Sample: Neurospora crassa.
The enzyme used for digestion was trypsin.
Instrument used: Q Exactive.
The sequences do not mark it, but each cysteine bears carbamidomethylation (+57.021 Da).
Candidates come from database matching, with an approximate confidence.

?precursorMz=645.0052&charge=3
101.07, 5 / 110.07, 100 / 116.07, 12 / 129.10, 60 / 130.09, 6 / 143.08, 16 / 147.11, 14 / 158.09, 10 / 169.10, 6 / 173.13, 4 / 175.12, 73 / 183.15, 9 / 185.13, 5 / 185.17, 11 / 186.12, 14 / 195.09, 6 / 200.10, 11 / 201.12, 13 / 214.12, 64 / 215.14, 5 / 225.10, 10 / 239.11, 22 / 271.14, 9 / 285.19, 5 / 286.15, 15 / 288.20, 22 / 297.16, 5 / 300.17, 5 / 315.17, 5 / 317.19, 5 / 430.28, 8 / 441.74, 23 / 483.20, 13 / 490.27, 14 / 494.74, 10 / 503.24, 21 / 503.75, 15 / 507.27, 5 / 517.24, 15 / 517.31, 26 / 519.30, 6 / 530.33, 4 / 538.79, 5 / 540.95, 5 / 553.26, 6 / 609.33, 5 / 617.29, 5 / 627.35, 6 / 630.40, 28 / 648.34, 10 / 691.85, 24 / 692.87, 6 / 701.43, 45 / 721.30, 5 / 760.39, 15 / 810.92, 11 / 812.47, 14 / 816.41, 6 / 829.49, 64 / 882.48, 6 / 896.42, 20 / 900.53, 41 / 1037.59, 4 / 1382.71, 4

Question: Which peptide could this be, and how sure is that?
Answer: GGVVTHSSGNHAQALSLAAR 99%

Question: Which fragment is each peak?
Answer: 110.07 [H immonium]; 175.12 [y1]; 829.49 [y8]; 214.12 [b3]; 701.43 [y7]; 900.53 [y9]; 630.40 [y6]; 517.31 [y5]; 691.85 [y14 2+]; 239.11 [int(TH)]; 896.42 [b10]; 143.08 [int(AA)]; 517.24 [b11 2+]; 760.39 [y15 2+]; 812.47 [y8-NH3]; 186.12 [a3]; 201.12 [int(VT)]; 810.92 [y16 2+]; 200.10 [int(AQ)]; 225.10 [int(HS)]; 158.09 [y1-NH3]; 648.34 [y13 2+]; 271.14 [int(AQA)]; 430.28 [y4]; 519.30 [y10 2+]; 317.19 [y3]; 300.17 [y3-NH3]; 101.07 [Q immonium]; 185.13 [int(AL)]; 173.13 [int(VT-CO)]; 1037.59 [y10]; 1382.71 [y14]

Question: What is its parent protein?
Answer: Threonine dehydratase catabolic (NCU03607, Q1K7R8), residues 105 to 124.

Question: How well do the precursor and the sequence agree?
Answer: With a calculated m/z of 645.0048, the error comes to +0.6 ppm.

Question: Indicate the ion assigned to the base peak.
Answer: m/z 110.07 = H immonium; the immonium ion of histidine.